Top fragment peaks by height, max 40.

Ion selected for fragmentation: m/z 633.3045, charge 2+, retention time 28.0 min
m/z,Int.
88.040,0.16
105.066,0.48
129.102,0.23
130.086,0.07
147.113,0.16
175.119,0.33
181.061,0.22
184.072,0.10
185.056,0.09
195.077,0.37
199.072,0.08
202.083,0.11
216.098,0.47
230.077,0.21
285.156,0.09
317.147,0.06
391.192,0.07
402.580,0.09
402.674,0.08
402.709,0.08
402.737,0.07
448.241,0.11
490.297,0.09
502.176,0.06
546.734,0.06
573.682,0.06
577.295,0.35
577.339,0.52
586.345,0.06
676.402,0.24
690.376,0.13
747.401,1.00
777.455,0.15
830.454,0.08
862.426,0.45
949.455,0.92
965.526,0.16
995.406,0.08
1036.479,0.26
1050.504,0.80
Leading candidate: SQTSN[Deamidated]GLSVTDR
How sure: 99%
Other contenders: nothing close
Modifications: deamidation on N5
Calculated monoisotopic mass: 1264.5895 Da
Error: +3.9 ppm
Share of listed intensity explained: 53%
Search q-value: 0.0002
From protein: Uncharacterized protein (G4M005)
Residues: 70-81
Species: Schistosoma mansoni
Annotated peaks: {"y1": 175.119, "y3": 391.192, "y5": 577.295, "y6": 690.376, "y7": 747.401, "y8": 862.426, "y9": 949.455, "y10": 1050.504, "b2": 216.098, "b3": 317.147, "b2-NH3": 199.072, "b5-NH3": 502.176, "immonium D": 88.040}

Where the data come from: Source species: Schistosoma mansoni. Experimental condition: material: esophageal fragment; time: adult, 45 days after mouse infection. Proteins were proteolysed with trypsin.